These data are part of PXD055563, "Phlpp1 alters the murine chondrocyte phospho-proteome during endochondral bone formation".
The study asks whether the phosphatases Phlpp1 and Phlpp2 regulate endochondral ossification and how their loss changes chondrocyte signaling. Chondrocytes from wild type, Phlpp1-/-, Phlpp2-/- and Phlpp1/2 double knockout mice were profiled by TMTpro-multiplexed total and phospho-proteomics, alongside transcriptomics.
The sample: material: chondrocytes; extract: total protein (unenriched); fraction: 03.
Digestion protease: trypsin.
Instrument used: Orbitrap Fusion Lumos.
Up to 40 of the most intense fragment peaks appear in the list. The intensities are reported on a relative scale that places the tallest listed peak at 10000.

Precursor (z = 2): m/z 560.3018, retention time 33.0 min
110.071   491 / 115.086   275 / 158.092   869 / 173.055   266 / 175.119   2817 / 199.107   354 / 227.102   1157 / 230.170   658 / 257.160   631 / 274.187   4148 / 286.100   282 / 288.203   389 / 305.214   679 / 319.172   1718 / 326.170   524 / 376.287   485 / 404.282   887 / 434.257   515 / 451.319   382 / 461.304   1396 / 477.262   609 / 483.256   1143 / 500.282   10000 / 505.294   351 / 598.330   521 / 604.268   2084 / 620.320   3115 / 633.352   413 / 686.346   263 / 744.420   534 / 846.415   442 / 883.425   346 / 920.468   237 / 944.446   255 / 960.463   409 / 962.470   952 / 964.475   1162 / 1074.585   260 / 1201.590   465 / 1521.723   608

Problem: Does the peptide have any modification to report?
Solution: Yes, modified as follows: a TMTpro tag on the N-terminus.

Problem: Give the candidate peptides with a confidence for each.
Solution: [TMTpro]-EADPEVR
Probability correct: 98%

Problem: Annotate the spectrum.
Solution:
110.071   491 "unassigned" / 115.086   275 "unassigned" / 158.092   869 "y1-NH3" / 173.055   266 "unassigned" / 175.119   2817 "y1" / 199.107   354 "internal PE-CO" / 227.102   1157 "internal PE" / 230.170   658 "unassigned" / 257.160   631 "y2-NH3" / 274.187   4148 "y2" / 286.100   282 "unassigned" / 288.203   389 "unassigned" / 305.214   679 "whole tag" / 319.172   1718 "unassigned" / 326.170   524 "internal PEV" / 376.287   485 "unassigned" / 404.282   887 "unassigned" / 434.257   515 "b1" / 451.319   382 "unassigned" / 461.304   1396 "unassigned" / 477.262   609 "unassigned" / 483.256   1143 "y4-NH3" / 500.282   10000 "y4" / 505.294   351 "b2" / 598.330   521 "unassigned" / 604.268   2084 "unassigned" / 620.320   3115 "b3" / 633.352   413 "unassigned" / 686.346   263 "y6" / 744.420   534 "unassigned" / 846.415   442 "b5" / 883.425   346 "unassigned" / 920.468   237 "unassigned" / 944.446   255 "unassigned" / 960.463   409 "unassigned" / 962.470   952 "unassigned" / 964.475   1162 "unassigned" / 1074.585   260 "unassigned" / 1201.590   465 "unassigned" / 1521.723   608 "unassigned"

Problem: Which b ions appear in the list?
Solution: b1, b2, b3 and b5.

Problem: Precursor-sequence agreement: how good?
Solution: We calculate m/z 560.3019, so the error is -0.2 ppm.

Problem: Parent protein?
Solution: Importin-4 (Ipo4, Q8VI75), residues 911 to 917.

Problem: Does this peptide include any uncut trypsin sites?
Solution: None present.